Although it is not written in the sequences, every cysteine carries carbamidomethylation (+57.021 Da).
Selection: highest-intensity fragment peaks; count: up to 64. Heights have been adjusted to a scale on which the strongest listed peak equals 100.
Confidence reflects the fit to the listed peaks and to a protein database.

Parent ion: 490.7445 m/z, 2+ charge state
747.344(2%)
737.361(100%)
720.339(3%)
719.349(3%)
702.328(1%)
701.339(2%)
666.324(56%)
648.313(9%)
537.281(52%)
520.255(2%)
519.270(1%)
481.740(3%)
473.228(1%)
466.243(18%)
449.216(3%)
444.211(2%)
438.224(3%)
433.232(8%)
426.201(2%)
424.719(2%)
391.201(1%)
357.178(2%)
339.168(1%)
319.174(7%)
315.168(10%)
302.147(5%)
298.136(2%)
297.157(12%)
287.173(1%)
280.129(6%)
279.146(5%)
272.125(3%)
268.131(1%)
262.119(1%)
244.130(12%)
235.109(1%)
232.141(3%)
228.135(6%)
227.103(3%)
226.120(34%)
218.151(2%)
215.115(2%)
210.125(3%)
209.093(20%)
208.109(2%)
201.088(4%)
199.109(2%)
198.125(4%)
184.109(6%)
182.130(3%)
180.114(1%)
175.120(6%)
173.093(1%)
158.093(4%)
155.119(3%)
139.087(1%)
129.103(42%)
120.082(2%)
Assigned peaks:
* 175.120 = y1
* 232.141 = y2
* 319.174 = y3
* 466.243 = y4
* 537.281 = y5
* 666.324 = y6
* 737.361 = y7
* 433.232 = y8++
* 244.130 = b2
* 315.168 = b3
* 444.211 = b4
* 158.093 = y1-NH3
* 215.115 = y2-NH3
* 302.147 = y3-NH3
* 449.216 = y4-NH3
* 519.270 = y5-H2O
* 520.255 = y5-NH3
* 648.313 = y6-H2O
* 719.349 = y7-H2O
* 720.339 = y7-NH3
* 424.719 = y8-NH3++
* 226.120 = b2-H2O
* 227.103 = b2-NH3
* 297.157 = b3-H2O
* 426.201 = b4-H2O
* 287.173 = a3
* 481.740 = precursor-H2O++
* 173.093 = int AE-CO
* 201.088 = int AE
* 235.109 = int FS
* 272.125 = int AEA
* 120.082 = imm. F
Sequence: DKAEAFSGR 99%
Mods: none | Calculated mass: 979.4723 Da | Bonds covered: 8 of 8 | Protein match: Cytochrome P450 2B6 (CYP2B6, P20813) | Taxon: Homo sapiens | Residues the ladder does not order: none

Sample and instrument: Species: Homo sapiens. Note that fragmentation was by HCD.